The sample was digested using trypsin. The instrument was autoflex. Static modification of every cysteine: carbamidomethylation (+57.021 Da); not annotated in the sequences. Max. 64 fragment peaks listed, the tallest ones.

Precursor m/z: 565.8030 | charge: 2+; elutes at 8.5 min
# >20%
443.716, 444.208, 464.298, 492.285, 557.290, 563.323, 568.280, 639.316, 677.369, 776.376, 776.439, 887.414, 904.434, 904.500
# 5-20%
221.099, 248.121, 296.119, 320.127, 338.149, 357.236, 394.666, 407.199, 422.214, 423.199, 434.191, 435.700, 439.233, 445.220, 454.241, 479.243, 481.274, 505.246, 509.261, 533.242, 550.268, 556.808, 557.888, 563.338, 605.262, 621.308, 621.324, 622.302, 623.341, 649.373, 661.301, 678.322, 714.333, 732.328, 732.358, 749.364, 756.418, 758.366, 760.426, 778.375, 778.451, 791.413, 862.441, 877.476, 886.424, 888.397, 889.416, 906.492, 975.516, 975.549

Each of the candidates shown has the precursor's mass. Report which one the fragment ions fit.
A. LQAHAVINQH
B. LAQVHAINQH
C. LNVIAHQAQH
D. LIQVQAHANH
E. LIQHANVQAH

E = LIQHANVQAH.

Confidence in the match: 99%
Peaks accounted for:
454.24 y(4)+
568.28 y(5)+
639.32 y(6)+
776.38 y(7)+
904.43 y(8)+
509.26 y(9)++
492.29 b(4)+
563.32 b(5)+
677.37 b(6)+
776.44 b(7)+
904.50 b(8)+
975.55 b(9)+
338.15 y(3)-NH3+
622.30 y(6)-NH3+
887.41 y(8)-NH3+
444.21 y(8)-NH3++
464.30 a(4)+
649.37 a(6)+
556.81 parent-H2O++
557.29 parent-NH3++
422.21 int HANV